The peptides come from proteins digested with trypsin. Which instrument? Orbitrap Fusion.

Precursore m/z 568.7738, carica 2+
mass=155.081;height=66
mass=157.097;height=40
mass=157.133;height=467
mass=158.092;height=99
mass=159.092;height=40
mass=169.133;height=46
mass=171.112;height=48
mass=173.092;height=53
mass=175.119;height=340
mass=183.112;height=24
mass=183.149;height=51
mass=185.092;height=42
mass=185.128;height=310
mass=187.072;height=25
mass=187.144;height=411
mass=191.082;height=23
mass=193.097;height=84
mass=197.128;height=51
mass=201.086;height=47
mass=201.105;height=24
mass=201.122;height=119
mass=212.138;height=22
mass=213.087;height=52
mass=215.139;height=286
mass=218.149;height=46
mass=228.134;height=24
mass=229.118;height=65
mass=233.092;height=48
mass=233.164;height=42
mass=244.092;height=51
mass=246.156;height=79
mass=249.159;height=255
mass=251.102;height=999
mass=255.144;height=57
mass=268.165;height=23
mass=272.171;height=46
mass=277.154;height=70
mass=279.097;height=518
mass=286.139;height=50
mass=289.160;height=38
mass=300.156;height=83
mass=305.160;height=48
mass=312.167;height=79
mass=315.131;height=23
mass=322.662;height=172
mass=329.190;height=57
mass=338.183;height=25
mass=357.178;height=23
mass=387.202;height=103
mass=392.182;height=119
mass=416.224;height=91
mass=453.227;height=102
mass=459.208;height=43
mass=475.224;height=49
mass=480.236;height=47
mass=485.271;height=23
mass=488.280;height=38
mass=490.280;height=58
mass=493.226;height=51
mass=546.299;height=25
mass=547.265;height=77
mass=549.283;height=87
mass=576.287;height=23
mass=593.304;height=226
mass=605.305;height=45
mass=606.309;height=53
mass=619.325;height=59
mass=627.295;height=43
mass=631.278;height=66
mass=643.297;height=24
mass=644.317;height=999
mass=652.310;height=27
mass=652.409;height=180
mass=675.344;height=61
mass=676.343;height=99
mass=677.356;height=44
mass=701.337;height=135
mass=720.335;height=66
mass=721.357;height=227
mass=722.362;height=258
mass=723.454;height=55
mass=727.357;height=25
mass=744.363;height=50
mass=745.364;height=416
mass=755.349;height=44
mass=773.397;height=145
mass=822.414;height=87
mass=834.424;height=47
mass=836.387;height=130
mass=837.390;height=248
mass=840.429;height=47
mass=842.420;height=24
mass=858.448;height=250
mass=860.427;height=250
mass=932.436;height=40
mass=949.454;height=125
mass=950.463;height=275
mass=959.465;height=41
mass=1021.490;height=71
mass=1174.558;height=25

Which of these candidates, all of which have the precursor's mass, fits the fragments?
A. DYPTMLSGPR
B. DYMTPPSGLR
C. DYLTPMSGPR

Option C, DYLTPMSGPR. Per candidate, the matched b and y ions number 6 for A, 3 for B and 12 for C.

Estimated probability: 0.99
Identified fragments:
  251.10 a2
  644.32 y6
  279.10 b2
  745.36 y7
  175.12 y1
  858.45 y8
  322.66 y6^2+
  392.18 b3
  158.09 y1-17
  416.22 y4
  312.17 y3-17
  547.27 y5
  255.14 y2-17
  329.19 y3
  493.23 b4
  272.17 y2
  627.30 y6-17
  727.36 y7-18